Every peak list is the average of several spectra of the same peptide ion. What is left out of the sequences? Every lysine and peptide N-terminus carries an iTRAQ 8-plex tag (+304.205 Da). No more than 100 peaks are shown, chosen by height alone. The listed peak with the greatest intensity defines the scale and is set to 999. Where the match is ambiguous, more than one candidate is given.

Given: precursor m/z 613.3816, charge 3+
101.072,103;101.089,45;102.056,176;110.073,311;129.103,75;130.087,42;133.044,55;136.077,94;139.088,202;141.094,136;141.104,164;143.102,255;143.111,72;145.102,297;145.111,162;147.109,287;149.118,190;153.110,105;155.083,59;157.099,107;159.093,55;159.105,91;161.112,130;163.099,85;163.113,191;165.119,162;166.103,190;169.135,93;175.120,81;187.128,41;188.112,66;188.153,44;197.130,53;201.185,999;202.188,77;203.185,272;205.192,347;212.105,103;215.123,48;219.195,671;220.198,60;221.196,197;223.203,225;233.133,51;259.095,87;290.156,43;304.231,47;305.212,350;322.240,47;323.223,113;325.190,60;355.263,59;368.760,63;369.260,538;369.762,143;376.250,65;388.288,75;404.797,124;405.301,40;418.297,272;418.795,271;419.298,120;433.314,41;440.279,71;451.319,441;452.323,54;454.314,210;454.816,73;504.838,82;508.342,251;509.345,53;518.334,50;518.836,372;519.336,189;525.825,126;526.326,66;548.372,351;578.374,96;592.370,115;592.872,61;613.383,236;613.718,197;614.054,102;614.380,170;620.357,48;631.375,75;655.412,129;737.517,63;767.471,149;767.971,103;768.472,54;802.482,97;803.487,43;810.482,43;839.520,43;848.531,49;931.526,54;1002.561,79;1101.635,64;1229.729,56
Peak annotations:
  451.319 y_1 +K
  508.342 y_2 +G
  655.412 y_3 +F
  802.482 y_4 +F
  931.526 y_5 +E
  1002.561 y_6 +A
  1101.635 y_7 +V
  737.517 b_1 +K
  369.260 b_1++
  454.314 b_3++ +VA
  518.836 b_4++ +E
  592.370 b_5++ +F
  433.314 y_1-H2O
  613.383 precursor+++
  102.056 imm(E)
  305.212 intact tag
  369.762 b_1++ iso1
  452.323 y_1 iso1
  454.816 b_3++ iso1
  509.345 y_2 iso1
  519.336 b_4++ iso1
  592.872 b_5++ iso1
  613.718 precursor+++ iso1
  614.054 precursor+++ iso2
  614.380 precursor+++ iso3
  803.487 y_4 iso1
Candidate peptides:
  KVAEFFGK | high
Share of listed intensity explained: 30%
Bonds covered: 7 of 7
Protein: Chaperone protein DnaK (dnaK, P0A6Y8)
Protein positions: 352-359
Organism: Escherichia coli

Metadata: organism=Escherichia coli. Fragmentation method: HCD.